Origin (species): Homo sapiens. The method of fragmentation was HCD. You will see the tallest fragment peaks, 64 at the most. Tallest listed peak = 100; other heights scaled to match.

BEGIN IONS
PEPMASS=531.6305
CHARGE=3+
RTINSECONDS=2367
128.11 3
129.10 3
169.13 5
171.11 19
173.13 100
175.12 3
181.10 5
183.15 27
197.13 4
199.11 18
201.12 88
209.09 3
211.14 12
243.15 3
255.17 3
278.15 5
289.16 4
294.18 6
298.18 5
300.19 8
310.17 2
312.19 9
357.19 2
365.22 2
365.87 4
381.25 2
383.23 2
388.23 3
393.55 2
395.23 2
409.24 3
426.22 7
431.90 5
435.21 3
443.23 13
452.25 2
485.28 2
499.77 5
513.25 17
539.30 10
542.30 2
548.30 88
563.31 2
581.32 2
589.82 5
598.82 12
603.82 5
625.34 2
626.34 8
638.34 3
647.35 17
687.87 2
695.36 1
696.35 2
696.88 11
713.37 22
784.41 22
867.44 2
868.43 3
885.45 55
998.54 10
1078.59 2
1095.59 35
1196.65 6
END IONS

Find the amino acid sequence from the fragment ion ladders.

With m/z 531.6305 and charge 3+, the precursor has a neutral mass of 1591.870 Da.

y-ion ladder, read starting at the C-terminus, from H2O plus a proton (19.018):
y1 175.12: +156.10 = R
y2 289.16: +114.04 = N
y3 426.22: +137.06 = H
y4 513.25: +87.03 = S
y5 626.34: +113.09 = L/I
y6 713.37: +87.03 = S
y7 784.41: +71.04 = A
y8 885.45: +101.04 = T
y9 998.54: +113.09 = L/I
y10 1095.59: +97.05 = P
y11 1196.65: +101.06 = T
MH+ - last y ion: 396.23 = a stretch of undetermined residues

For the b series, read from the N-terminus and start from a proton (1.007):
b2 201.12: +200.11 = a gap (could be L/I + S, or T + V, in either order)
b3 300.19: +99.07 = V

Across the two ladders, b 300.19 to the complement of y 1196.65: 97.04 = P

What the steps support is [gap 200.11]VPTPLTASLSHNR; they leave the rest open. Leu and Ile weigh the same, so both are written L.

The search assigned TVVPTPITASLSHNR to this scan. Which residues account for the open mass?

200.11: TV, 200.116 by calculation
Whole peptide: calculated 1591.868 Da, measured 1591.870.

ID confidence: 0.99
Peak identities: 169.13 is internal VP-CO | 171.11 is internal PT-CO | 173.13 is a2 | 175.12 is y1 | 181.10 is internal PT-H2O | 183.15 is internal PI-CO | 197.13 is internal VP | 199.11 is internal PT | 201.12 is b2 | 211.14 is internal PI | 289.16 is y2 | 294.18 is internal TPI-H2O | 298.18 is internal VPT | 300.19 is b3 | 312.19 is internal TPI | 357.19 is y6^2+ | 383.23 is internal PITA | 395.23 is internal VPTP | 409.24 is internal PTPI | 426.22 is y3 | 431.90 is y12^3+ | 443.23 is y8^2+ | 499.77 is y9^2+ | 513.25 is y4 | 539.30 is y10-H2O^2+ | 548.30 is y10^2+ | 589.82 is y11-H2O^2+ | 598.82 is y11^2+ | 626.34 is y5 | 638.34 is y12-H2O^2+ | 647.35 is y12^2+ | 687.87 is y13-H2O^2+ | 695.36 is y6-H2O | 696.35 is y6-NH3 | 696.88 is y13^2+ | 713.37 is y6 | 784.41 is y7 | 867.44 is y8-H2O | 868.43 is y8-NH3 | 885.45 is y8 | 998.54 is y9 | 1095.59 is y10 | 1196.65 is y11